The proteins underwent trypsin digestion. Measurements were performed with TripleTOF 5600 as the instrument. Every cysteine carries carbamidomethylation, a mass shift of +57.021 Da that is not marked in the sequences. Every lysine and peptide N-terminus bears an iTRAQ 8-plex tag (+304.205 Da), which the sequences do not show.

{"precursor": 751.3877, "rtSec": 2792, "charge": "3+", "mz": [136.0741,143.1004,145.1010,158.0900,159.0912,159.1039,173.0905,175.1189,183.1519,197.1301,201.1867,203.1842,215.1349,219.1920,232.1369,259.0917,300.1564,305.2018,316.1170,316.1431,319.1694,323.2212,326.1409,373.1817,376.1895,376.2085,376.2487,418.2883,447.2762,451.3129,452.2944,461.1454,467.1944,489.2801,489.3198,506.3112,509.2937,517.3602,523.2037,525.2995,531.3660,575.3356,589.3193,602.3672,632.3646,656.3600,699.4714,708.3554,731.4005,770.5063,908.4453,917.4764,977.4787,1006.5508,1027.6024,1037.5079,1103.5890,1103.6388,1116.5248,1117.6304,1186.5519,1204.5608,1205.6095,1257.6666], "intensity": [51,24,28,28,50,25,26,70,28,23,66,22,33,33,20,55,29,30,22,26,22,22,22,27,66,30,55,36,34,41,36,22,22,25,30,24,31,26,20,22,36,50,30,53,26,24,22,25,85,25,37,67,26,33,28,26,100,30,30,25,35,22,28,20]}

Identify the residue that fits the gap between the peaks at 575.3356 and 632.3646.
For a gap of 57.0290, the match is glycine (G), with residue mass 57.0215.

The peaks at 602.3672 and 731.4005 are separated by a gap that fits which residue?
Taking the difference yields 129.0333, in agreement with glutamate (E), residue mass 129.0426.

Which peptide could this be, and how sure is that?
AAQGTEDGTSLWELLGSGR
Match confidence: confident

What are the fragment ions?
175.1189 [y1], 232.1369 [y2], 319.1694 [y3], 376.1895 [y4], 489.2801 [y5], 602.3672 [y6], 731.4005 [y7], 917.4764 [y8], 376.2487 [b1], 447.2762 [b2], 575.3356 [b3], 632.3646 [b4], 977.4787 [b7], 158.0900 [y1-NH3], 1257.6666 [y12-H2O], 1204.5608 [b10-H2O], 159.0912 [imm W]

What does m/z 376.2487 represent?
You are looking at b1 at m/z 376.2487, which corresponds to the first residue (A), charge 1+.

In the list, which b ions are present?
b1, b2, b3, b4 and b7.

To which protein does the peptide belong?
Epiplakin 1 (EPPK1, A0ABI7VST6), residues 1138 to 1156.